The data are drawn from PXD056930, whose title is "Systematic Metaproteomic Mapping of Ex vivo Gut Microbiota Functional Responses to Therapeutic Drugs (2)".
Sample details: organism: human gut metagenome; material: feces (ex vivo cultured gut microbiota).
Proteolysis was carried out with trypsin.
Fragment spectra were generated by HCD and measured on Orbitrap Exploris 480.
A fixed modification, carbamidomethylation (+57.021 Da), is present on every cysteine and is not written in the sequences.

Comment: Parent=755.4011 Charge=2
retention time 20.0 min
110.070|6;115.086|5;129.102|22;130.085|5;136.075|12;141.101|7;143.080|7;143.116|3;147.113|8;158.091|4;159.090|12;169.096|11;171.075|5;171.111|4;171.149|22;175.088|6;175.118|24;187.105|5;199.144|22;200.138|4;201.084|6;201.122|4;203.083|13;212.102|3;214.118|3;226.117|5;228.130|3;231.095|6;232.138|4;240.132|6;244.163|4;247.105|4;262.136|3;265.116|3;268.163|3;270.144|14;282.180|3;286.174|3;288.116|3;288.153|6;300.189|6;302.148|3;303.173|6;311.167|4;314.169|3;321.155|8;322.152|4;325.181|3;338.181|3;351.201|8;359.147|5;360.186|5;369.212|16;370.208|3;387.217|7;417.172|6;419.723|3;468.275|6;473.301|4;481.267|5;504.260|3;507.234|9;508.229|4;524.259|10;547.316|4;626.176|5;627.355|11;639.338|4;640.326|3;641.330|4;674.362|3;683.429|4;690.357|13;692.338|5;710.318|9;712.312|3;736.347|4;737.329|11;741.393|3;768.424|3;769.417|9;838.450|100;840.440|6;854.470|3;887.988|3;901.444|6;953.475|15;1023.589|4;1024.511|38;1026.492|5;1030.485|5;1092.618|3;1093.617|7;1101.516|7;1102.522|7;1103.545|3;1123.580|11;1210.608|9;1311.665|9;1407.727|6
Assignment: VVTSVADPNPQVAGR
Conf.: very high, 99%
Elemental formula: C64H108N20O22
Theoretical neutral mass: 1508.7947 Da
Mass error: -4.7 ppm
Order not shown by the fragments: P10-V12
Fragment ions:
143.12  int(VA-28)
158.09  y1-17
169.10  int(SV-18)
171.11  int(VA)
171.15  a2
175.12  y1
187.11  int(SV)
199.14  b2
201.12  int(VT)
212.10  int(PN)
226.12  int(PQ)
232.14  y2
270.14  int(VTS-18)
282.18  b3-18
288.15  int(VTS)
300.19  b3
303.17  y3
369.21  b4-18
387.22  b4
419.72  y8(2+)
468.28  b5-18
627.36  y6
741.39  y7
769.42  b8
838.45  y8
953.48  y9
1024.51  y10
1123.58  y11
1210.61  y12
1311.67  y13